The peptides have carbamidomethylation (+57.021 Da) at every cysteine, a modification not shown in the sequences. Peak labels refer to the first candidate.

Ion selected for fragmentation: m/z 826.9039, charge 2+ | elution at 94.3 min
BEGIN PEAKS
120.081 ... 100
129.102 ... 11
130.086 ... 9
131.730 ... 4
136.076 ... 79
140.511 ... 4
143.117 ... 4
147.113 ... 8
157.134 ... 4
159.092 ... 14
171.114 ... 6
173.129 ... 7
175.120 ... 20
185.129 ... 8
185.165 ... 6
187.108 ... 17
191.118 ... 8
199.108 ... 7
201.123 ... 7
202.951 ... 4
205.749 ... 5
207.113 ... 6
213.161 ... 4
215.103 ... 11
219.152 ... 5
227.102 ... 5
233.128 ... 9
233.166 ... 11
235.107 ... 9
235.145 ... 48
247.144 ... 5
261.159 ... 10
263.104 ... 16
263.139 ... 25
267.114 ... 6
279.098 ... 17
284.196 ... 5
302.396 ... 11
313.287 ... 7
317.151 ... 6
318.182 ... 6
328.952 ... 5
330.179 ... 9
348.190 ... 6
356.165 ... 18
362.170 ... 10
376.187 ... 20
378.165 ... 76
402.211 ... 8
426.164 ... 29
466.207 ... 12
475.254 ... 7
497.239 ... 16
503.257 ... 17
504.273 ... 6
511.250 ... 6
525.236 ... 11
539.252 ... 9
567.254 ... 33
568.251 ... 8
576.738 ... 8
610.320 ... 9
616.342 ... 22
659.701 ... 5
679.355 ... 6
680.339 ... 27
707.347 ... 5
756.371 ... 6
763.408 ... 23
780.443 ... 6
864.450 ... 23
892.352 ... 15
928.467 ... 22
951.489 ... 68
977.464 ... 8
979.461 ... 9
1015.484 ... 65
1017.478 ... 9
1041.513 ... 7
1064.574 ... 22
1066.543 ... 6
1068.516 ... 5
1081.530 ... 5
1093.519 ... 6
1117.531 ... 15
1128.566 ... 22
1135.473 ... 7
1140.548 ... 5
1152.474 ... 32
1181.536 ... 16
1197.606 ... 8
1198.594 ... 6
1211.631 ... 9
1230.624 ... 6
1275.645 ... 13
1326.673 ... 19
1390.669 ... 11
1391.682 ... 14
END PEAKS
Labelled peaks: 120.08 (Imm-F), 136.08 (Imm-Y), 175.12 (y1), 235.15 (a2), 263.14 (b2), 330.18 (int(FLS-H2O)), 348.19 (int(FLS)), 376.19 (int(DFL)), 378.17 (b3), 402.21 (y4-CH4SO), 426.16 (int(YDF)), 466.21 (y4), 497.24 (a4), 503.26 (y5-CH4SO), 525.24 (b4), 539.25 (int(YDFL)), 567.25 (y5), 616.34 (y6-CH4SO), 680.34 (y6), 707.35 (b6-H2O), 763.41 (y7-CH4SO), 928.47 (y8), 951.49 (y9-CH4SO), 1015.48 (y9), 1064.57 (y10-CH4SO), 1128.57 (y10), 1275.65 (y11), 1326.67 (y12-CH4SO), 1390.67 (y12), 1391.68 (y12 iso1)
Possible identities:
- VYDFLSTFITSGM[+15.9949]R (0.99)
Elemental formula: C75H113N17O23S
Calculated mass: 1651.7916 Da
Error: +1.0 ppm
Matched intensity: 59%
From protein: Phospholipid transfer protein (PLTP, P55058)
Position in protein: 164-177
Species: Homo sapiens
Measured neutral mass: 1651.793 Da
Residues the ladder does not order: V1-Y2, T7-F8, S11-M13

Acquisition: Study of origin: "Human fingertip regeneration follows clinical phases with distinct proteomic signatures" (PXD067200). organism=Homo sapiens. Recorded for this sample: material: wound fluid; clinical group: fingertip amputation wound; treatment: silicone finger cap. Peptides were produced with trypsin as the protease. Note that the instrument was Q Exactive HF.